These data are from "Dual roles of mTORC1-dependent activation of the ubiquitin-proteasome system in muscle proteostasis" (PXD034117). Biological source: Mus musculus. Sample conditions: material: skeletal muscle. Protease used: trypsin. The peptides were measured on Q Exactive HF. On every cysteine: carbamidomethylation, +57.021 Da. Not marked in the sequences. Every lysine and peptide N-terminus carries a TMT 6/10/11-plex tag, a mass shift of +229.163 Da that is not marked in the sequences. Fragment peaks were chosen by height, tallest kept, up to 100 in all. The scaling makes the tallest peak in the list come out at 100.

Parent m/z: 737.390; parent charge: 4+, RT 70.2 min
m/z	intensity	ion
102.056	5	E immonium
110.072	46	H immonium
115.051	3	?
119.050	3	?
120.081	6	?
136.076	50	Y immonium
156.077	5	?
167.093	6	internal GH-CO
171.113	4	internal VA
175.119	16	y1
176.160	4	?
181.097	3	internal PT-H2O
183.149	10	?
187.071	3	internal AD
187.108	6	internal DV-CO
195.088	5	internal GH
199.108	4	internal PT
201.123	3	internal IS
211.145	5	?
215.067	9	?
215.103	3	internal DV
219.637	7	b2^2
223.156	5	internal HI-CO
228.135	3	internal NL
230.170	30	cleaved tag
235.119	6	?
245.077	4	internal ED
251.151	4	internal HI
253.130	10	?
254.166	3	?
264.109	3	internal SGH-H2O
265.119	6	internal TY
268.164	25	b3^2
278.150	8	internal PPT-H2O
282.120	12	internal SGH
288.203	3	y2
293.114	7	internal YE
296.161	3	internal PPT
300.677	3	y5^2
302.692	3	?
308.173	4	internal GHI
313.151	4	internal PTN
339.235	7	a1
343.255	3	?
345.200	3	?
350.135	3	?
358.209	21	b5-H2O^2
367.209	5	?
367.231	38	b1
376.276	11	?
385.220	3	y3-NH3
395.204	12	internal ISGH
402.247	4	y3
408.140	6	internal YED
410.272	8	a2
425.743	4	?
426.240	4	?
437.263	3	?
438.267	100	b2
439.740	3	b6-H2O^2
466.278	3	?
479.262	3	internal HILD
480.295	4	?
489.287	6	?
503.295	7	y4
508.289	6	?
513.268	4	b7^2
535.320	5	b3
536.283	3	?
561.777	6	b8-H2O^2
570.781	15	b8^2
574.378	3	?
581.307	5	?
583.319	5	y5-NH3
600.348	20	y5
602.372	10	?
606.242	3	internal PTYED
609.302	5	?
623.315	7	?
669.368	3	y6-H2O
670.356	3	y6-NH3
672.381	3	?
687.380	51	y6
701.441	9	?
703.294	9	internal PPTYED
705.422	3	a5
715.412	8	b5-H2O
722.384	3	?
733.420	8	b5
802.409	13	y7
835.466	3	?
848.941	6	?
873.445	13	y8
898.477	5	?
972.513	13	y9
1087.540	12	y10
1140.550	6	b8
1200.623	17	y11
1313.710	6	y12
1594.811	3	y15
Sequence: HAPPTYEDVISGHILDVADSPTNLR
P(correct): 99%
Other possibilities: none in contention
Bonds covered: 19 of 24 | Protein match: Xin actin-binding repeat-containing protein 2 (Xirp2, Q4U4S6)